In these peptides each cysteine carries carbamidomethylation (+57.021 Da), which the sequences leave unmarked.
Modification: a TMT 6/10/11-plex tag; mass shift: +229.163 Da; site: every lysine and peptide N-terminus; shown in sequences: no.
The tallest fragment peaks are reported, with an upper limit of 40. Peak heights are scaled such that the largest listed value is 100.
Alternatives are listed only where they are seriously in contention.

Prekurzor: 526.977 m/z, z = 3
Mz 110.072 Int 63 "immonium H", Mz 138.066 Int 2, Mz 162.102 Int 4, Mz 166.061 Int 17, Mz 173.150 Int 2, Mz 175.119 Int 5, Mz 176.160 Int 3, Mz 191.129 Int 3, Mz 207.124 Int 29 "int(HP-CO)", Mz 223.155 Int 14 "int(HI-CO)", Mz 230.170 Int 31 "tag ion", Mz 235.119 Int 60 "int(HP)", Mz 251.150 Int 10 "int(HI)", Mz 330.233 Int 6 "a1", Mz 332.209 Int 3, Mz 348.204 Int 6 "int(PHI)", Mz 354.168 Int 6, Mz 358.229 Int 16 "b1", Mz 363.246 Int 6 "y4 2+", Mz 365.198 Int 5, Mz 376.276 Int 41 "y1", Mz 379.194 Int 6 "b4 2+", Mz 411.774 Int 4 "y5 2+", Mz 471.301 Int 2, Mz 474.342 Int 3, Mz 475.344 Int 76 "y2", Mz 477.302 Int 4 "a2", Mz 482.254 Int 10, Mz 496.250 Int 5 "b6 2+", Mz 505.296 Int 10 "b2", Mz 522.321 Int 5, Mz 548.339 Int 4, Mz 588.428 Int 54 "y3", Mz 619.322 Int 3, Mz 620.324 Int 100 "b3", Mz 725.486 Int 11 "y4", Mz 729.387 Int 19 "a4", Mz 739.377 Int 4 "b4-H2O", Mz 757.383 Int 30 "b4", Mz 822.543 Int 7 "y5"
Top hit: QFDHPHIVK
Assignment confidence: confident
Other candidates: none in contention
PTMs: only the fixed ones
Matched intensity: 89%
Bonds covered: 8 of 8
Protein's organism: Homo sapiens
Neutral mass: 1577.909 Da
Order not fixed by the main ion series: none

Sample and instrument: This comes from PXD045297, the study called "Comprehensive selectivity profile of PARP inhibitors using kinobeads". The sample was prepared from Homo sapiens. Experimental condition: material: lysate mix of HEK293, K-562, HepG2 cells and placenta; method: kinobeads pull-down, TMT labelled. The proteins were cleaved with trypsin.